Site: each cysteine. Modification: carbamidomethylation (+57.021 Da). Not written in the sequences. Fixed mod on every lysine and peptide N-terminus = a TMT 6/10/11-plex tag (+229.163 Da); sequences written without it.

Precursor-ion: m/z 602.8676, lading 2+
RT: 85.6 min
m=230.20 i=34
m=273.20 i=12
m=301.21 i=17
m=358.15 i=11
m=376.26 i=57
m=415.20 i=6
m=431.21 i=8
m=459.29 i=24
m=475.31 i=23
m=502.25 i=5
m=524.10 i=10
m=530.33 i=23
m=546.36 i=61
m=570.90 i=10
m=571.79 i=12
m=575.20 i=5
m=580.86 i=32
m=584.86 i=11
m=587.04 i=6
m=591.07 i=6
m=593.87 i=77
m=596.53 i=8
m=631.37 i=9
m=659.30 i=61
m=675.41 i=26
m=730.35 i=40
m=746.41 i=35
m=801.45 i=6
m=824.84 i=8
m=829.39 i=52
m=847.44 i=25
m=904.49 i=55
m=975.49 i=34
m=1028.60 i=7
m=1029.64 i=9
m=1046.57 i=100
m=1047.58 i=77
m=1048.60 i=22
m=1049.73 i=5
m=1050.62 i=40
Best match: AGTAEAVK
Estimated confidence: near certain
Next best: nothing close
Formula: C47[13C]8H95N11[15N]2O16
Precursor mass error: -1.9 ppm
Intensity explained: 59%
Bonds covered: 7 of 7
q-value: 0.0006
Measured neutral mass: 1203.721 Da
Cleavage: one end was not made by the enzyme
Order not shown by the fragments: none
Fragment assignments: 593.87 [precursor-H2O²⁺], 659.30 [b(5)], 546.36 [y(3)], 376.26 [y(1)], 904.49 [y(7)], 829.39 [b(7)], 730.35 [b(6)], 746.41 [y(5)], 675.41 [y(4)], 847.44 [y(6)], 459.29 [b(3)], 475.31 [y(2)], 530.33 [b(4)], 301.21 [b(1)], 273.20 [a(1)], 358.15 [b(2)], 631.37 [a(5)], 431.21 [a(3)], 801.45 [a(7)], 502.25 [a(4)]

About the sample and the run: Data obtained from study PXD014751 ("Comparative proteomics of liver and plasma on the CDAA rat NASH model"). Derived from Rattus norvegicus. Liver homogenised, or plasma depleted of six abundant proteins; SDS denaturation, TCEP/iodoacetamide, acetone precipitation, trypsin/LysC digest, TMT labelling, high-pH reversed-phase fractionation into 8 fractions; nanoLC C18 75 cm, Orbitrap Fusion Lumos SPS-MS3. Digestion: trypsin. Spectra were recorded on Orbitrap Fusion Lumos using CID fragmentation. Expect fragment mass errors of up to 0.5 m/z.